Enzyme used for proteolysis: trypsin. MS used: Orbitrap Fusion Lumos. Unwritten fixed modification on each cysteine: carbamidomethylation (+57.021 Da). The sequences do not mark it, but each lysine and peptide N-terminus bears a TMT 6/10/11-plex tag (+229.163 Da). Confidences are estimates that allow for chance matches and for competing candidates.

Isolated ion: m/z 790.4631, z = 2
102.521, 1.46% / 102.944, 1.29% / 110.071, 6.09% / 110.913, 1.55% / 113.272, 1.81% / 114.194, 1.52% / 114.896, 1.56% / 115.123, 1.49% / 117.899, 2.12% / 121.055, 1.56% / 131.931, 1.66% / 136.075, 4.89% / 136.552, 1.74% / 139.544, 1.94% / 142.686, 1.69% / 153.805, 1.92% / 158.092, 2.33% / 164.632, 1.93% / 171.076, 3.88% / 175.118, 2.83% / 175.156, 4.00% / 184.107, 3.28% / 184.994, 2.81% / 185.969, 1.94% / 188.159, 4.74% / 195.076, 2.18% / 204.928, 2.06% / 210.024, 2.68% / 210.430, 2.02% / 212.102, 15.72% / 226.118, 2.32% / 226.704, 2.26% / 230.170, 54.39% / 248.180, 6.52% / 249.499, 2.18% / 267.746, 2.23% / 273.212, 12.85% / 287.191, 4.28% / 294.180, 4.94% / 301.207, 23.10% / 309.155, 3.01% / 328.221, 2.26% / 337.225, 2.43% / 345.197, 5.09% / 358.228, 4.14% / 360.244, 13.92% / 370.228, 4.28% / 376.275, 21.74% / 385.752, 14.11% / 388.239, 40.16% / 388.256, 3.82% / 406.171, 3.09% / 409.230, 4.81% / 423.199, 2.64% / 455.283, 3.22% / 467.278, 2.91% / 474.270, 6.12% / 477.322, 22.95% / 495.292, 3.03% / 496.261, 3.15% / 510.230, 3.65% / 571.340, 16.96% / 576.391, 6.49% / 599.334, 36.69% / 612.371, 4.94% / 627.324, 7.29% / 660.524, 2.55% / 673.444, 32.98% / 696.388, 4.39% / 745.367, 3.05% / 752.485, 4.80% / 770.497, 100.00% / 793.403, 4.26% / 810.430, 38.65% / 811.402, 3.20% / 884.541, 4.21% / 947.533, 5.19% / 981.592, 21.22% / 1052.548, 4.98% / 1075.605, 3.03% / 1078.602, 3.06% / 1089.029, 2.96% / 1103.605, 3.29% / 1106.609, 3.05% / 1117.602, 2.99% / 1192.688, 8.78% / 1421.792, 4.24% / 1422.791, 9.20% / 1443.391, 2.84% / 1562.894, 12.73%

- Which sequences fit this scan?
  ASPNPNPPVTK
Confidence: confident, 99%

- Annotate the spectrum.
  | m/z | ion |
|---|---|
| 184.107 | int. PN-CO |
| 212.102 | int. PN |
| 230.170 | whole tag |
| 273.212 | a1 |
| 294.180 | int. PPV |
| 301.207 | b1 |
| 309.155 | int. PNP |
| 360.244 | a2 |
| 370.228 | b2-H2O |
| 376.275 | y1 |
| 385.752 | y5++ |
| 388.239 | b2 |
| 423.199 | int. PNPN |
| 467.278 | b3-H2O |
| 477.322 | y2 |
| 571.340 | a4 |
| 576.391 | y3 |
| 599.334 | b4 |
| 673.444 | y4 |
| 696.388 | b5 |
| 752.485 | y5-H2O |
| 770.497 | y5 |
| 793.403 | b6-NH3 |
| 810.430 | b6 |
| 884.541 | y6 |
| 981.592 | y7 |
| 1075.605 | a9 |
| 1078.602 | y8-NH3 |
| 1103.605 | b9 |
| 1192.688 | y9 |

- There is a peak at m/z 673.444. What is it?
  What appears at m/z 673.444 is y4, namely the last 4 residues (PVTK), charge 1+.